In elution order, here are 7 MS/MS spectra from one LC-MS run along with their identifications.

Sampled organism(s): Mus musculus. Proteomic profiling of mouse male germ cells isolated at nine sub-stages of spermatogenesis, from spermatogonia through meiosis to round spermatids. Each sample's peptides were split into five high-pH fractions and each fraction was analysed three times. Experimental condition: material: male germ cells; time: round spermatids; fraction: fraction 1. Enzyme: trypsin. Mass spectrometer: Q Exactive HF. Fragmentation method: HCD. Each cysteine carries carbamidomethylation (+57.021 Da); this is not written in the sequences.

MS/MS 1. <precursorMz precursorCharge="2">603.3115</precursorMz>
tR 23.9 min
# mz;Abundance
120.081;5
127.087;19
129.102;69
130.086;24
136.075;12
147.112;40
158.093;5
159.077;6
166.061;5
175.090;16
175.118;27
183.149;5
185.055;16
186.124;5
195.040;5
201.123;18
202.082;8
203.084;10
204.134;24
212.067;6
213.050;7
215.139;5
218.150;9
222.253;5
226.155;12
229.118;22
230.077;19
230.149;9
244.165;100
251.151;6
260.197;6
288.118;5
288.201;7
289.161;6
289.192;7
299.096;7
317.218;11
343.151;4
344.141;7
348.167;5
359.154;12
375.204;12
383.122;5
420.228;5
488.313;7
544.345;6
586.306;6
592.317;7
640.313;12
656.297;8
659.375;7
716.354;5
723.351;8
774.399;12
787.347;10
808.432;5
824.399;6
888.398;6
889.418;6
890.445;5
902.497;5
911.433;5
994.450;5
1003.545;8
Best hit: AMTKDN[Deamidated]NLLGK
Conf.: 0.95
Peak assignments:
y1-18	129.102
y1-17	130.086
y1	147.112
a2	175.090
y2-18	186.124
b2	203.084
y2	204.134
y3	317.218
int. KDN[Deamidated]	359.154
y5	544.345
y6	659.375
y7	774.399
b8	889.418
y8	902.497
y9	1003.545

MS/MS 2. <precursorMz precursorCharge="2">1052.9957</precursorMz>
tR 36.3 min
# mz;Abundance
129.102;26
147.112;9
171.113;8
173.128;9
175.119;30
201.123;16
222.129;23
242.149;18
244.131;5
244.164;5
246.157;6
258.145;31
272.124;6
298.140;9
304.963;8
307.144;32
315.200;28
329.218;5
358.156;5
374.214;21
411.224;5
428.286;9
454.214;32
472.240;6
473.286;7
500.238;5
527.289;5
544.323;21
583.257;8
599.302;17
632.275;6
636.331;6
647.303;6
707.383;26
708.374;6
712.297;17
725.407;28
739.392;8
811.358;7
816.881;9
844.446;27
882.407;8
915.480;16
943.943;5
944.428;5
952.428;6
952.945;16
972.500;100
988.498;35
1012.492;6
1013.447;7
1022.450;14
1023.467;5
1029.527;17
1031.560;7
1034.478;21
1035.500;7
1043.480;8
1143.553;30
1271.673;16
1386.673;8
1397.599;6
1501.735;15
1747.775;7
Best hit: SLGVDMDDKNNAHYAVQAR picked at isotope +1
Conf.: 0.99
Peak assignments:
a2	173.128
y1	175.119
b2	201.123
y2	246.157
b3	258.145
int. GVD	272.124
y3	374.214
b5	472.240
y4	473.286
y5-17	527.289
y5	544.323
y11(2+)	636.331
y6	707.383
y14(2+)	816.881
y7	844.446
y8	915.480
y17-17(2+)	943.943
y17(2+)	952.428
y9-17	1012.492
y9	1029.527
parent-18(2+)	1043.480
y10	1143.553
y11	1271.673
y12	1386.673
b13	1397.599
y13	1501.735
y15	1747.775

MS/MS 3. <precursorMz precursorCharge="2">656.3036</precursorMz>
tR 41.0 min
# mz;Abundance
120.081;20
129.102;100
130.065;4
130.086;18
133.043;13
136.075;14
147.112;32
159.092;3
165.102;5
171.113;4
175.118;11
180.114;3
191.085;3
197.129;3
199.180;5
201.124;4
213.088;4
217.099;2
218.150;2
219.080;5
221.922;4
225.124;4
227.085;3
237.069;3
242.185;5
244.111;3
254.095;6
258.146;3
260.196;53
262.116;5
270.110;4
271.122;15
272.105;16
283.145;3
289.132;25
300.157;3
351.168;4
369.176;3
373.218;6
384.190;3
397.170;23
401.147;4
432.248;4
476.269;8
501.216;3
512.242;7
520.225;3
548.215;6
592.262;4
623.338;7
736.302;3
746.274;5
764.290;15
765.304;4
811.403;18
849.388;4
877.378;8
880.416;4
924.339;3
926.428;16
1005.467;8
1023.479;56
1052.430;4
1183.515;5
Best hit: KCPN[Deamidated]GMFSEIK
Conf.: 0.99
Peak assignments:
Imm-F	120.081
y1-18	129.102
y1-17	130.086
Imm-C(cam)	133.043
y1	147.112
int. PN[Deamidated]	213.088
y2-18	242.185
y2	260.196
int. PN[Deamidated]G	270.110
b2-18	271.122
b2-17	272.105
b2	289.132
y6-17(2+)	369.176
int. PN[Deamidated]GM	401.147
y4	476.269
b4	501.216
y9(2+)	512.242
int. PN[Deamidated]GMF	548.215
y10(2+)	592.262
y5	623.338
y7	811.403
y8	926.428
y9-18	1005.467
y9	1023.479
y10	1183.515

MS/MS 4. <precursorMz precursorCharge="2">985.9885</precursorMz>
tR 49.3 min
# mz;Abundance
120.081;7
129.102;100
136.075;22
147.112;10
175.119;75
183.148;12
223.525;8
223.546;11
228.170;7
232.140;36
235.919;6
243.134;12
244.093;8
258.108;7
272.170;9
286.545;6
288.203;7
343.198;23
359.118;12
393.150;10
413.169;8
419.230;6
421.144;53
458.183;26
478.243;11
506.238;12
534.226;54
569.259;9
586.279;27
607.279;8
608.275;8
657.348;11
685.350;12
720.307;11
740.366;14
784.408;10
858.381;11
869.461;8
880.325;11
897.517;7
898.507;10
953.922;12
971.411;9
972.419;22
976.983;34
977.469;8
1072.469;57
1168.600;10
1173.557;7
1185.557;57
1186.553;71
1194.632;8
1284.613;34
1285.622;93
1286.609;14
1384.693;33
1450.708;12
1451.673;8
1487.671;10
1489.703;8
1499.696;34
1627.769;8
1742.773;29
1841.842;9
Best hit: KVDQDVVITNSYETAMR picked at isotope +2
Conf.: 0.95
Peak assignments:
Imm-Y	136.075
y1	175.119
b2	228.170
b3	343.198
int. DQD	359.118
int. VDQD	458.183
y4	478.243
b5-17	569.259
b5	586.279
y5	607.279
b6	685.350
b7	784.408
b8	897.517
y8	971.411
y8 iso1	972.419
y9	1072.469
y10	1185.557
y10 iso1	1186.553
y11	1284.613
y11 iso1	1285.622

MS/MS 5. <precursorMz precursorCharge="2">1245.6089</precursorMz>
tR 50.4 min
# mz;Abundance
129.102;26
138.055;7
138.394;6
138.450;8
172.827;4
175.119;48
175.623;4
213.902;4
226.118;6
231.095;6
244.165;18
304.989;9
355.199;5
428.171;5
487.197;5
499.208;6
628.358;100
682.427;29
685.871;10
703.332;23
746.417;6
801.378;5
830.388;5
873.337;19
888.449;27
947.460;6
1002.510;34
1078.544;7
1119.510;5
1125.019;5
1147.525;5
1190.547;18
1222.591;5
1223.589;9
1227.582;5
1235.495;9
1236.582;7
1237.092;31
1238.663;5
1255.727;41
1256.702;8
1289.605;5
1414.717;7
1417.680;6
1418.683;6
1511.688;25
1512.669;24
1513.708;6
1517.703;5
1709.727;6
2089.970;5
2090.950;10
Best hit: EIRESTGAQVQVAGDMLPNSTER picked at isotope +2
Conf.: 0.90
Peak assignments:
y1	175.119
y6	703.332
y8	947.460
y10	1119.510
y11	1190.547
y12	1289.605
y13	1417.680
y13 iso1	1418.683
y20	2089.970

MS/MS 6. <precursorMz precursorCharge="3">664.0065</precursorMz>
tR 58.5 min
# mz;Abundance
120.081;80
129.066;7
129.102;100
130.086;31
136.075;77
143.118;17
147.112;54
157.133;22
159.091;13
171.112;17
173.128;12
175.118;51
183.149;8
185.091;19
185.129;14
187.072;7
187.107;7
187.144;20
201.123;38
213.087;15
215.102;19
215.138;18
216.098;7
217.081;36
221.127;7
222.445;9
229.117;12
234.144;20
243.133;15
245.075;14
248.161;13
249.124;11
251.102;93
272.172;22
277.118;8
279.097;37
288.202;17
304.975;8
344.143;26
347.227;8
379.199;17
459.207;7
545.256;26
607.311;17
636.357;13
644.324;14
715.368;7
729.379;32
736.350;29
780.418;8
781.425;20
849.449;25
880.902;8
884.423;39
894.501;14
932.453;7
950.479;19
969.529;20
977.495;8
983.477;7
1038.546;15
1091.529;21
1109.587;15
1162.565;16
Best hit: AIKN[Deamidated]DSVVAGGGAIEMELSK
Conf.: 0.85
Peak assignments:
y1-18	129.102
y1-17	130.086
y1	147.112
a2	157.133
b2	185.129
y2	234.144
y3	347.227
y5	607.311
y15-18(2+)	715.368
b7	729.379
y6	736.350
y7	849.449
y9	977.495
y11	1091.529
y12	1162.565

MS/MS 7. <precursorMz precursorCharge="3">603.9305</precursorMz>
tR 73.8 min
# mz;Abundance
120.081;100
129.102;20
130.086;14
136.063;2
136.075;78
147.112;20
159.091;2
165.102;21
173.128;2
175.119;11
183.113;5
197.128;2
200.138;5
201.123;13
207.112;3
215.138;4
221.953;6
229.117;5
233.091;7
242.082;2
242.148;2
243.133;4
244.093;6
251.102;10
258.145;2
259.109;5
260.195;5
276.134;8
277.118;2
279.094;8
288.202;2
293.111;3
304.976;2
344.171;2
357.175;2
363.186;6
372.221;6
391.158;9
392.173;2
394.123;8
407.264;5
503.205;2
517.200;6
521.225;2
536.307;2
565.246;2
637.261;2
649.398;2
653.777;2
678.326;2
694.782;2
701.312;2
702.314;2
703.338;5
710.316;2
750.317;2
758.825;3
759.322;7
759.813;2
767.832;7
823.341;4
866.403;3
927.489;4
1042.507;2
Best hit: FQDLGAAYEVLSDSEK with a calcium ion in place of two protons (+37.947 Da) (unlocalised)
Conf.: 0.90
Peak assignments:
Imm-F	120.081
y1-18	129.102
y1-17	130.086
Imm-Y	136.075
y1	147.112
int. LS-28	173.128
int. LS-18	183.113
int. LS	201.123
int. DL	229.117
int. LGA	242.148
int. QD	244.093
y2-18	258.145
b2-17	259.109
b2	276.134
int. QDL	357.175
y3	363.186
b3	391.158
y5	565.246
y12(2+)	653.777
y6	678.326
y13-18(2+)	701.312
b7	703.338
y13(2+)	710.316
y14-18(2+)	758.825
y14-17(2+)	759.322
y14(2+)	767.832
y15-17(2+)	823.341
b8	866.403